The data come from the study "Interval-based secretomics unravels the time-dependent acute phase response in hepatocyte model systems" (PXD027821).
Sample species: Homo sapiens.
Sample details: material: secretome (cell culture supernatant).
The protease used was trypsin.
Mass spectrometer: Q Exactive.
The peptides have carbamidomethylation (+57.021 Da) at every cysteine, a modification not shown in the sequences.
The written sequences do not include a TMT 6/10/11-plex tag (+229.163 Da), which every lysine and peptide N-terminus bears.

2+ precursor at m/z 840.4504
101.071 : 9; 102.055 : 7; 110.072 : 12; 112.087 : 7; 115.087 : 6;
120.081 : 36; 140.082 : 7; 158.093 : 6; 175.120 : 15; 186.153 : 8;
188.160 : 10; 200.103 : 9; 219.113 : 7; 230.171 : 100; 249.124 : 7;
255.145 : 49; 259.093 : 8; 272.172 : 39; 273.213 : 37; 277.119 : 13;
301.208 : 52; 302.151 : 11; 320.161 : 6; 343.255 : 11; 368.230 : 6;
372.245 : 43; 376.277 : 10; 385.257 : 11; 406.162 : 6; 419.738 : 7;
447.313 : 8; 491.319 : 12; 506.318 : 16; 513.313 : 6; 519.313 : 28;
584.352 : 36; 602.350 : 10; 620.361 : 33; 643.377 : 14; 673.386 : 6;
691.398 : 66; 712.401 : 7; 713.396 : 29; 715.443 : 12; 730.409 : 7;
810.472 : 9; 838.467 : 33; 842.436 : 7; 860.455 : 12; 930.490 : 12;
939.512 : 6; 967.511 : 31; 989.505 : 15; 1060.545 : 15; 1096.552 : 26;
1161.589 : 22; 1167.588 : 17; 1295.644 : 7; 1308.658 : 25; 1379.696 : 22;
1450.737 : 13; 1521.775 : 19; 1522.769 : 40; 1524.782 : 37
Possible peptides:
  AAFTAFEEAQLPR (very strong)
Modified residues: only the fixed ones
Elemental formula: C74[13C]4H119N18[15N]O22
Error: -1.1 ppm
Matched intensity: 78%
Cleavages seen: 12 of 12
Measured neutral mass: 1678.886 Da
Annotation: 175.12 [y1] | 272.17 [y2] | 385.26 [y3] | 513.31 [y4] | 584.35 [y5] | 713.40 [y6] | 842.44 [y7] | 989.51 [y8] | 1060.55 [y9] | 1161.59 [y10] | 1308.66 [y11] | 1379.70 [y12] | 301.21 [b1] | 372.25 [b2] | 519.31 [b3] | 620.36 [b4] | 691.40 [b5] | 838.47 [b6] | 967.51 [b7] | 1096.55 [b8] | 1167.59 [b9] | 1295.64 [b10] | 158.09 [y1-NH3] | 255.15 [y2-NH3] | 368.23 [y3-NH3] | 602.35 [b4-H2O] | 673.39 [b5-H2O] | 273.21 [a1] | 491.32 [a3] | 810.47 [a6] | 939.51 [a7] | 200.10 [internal AQ] | 219.11 [internal AF] | 249.12 [internal FT] | 259.09 [internal EE] | 277.12 [internal FE] | 302.15 [internal AFT-H2O] | 320.16 [internal AFT] | 406.16 [internal FEE] | 101.07 [imm Q] | 102.06 [imm E] | 112.09 [imm R-NH3] | 120.08 [imm F] | 230.17 [cleaved tag]